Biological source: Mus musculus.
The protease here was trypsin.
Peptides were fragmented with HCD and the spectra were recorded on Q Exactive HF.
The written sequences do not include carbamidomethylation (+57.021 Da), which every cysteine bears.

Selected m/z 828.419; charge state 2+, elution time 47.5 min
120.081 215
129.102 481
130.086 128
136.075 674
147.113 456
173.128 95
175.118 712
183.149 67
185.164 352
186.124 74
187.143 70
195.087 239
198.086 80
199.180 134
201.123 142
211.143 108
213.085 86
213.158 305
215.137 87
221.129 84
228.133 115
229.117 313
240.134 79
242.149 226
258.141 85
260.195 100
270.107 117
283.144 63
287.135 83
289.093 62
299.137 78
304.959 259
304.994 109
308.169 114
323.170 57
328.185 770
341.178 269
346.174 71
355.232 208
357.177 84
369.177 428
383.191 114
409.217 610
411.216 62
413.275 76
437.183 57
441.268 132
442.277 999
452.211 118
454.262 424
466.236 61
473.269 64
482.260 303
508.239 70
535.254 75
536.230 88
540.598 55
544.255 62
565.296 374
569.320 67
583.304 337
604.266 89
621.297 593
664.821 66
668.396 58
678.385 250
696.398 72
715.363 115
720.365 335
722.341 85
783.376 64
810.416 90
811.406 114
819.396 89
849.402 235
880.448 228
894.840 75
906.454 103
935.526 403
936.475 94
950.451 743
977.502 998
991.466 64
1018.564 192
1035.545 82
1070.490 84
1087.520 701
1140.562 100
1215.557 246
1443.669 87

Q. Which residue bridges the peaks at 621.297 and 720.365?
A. The separation is 99.068, consistent with valine (V) at residue mass 99.068.

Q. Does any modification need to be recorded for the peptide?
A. Nope.

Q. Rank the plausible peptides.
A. IVDLQHTEVPDAYR
Confidence: 99%
Could also be: n/a

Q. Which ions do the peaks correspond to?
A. 136.075 imm Y | 175.118 y1 | 185.164 a2 | 213.158 b2 | 328.185 b3 | 357.177 internal DLQ | 383.191 internal VPDA | 409.217 y3 | 413.275 a4 | 441.268 b4 | 535.254 y9-H2O++ | 544.255 y9++ | 569.320 b5 | 604.266 y5-NH3 | 621.297 y5 | 664.821 y11++ | 720.365 y6 | 722.341 y12++ | 849.402 y7 | 936.475 b8 | 950.451 y8 | 1035.545 b9 | 1070.490 y9-NH3 | 1087.520 y9 | 1215.557 y10 | 1443.669 y12

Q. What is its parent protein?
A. Protein NATD1 (Natd1, Q9DBW3), residues 49 to 62.

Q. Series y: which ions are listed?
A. y1, y3, y5, y6, y7, y8, y9, y10, y11 and y12.

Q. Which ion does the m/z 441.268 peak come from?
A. The annotation at m/z 441.268 is b4, which stands for the first 4 residues (IVDL), charge 1+.